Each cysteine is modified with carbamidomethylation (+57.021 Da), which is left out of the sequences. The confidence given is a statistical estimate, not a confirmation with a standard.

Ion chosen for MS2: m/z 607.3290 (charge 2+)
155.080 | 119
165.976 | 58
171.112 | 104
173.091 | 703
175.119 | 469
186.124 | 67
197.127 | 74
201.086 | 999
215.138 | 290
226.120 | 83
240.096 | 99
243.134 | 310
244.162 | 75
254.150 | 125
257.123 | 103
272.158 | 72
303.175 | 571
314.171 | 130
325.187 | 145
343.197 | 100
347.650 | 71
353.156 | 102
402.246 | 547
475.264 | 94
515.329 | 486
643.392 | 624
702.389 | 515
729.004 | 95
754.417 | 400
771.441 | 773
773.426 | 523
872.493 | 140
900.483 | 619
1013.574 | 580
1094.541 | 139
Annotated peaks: 201.086 [b2], 771.441 [y6], 173.091 [a2], 643.392 [y5], 900.483 [y7], 1013.574 [y8], 303.175 [y2], 402.246 [y3], 515.329 [y4], 175.119 [y1], 754.417 [y6-NH3], 243.134 [internal EL], 215.138 [internal EL-CO], 314.171 [b3], 257.123 [internal QQ]
Peptide: AELEQQLVQR [very strong]
Molecular formula: C51H88N16O18
Precursor error: -2.3 ppm
Backbone bonds with an ion: 8 of 9
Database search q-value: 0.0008
Measured neutral mass: 1212.643 Da
Stretches of unproven order: A1-E2

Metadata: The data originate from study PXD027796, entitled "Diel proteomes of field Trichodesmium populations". Sample conditions: organism: Trichodesmium; material: colonies of mixed morphology; setting: open ocean surface, subtropical Atlantic; extract: SDS protein extract, tryptic digest. The enzyme used for digestion was trypsin. Acquisition instrument: Q Exactive HF.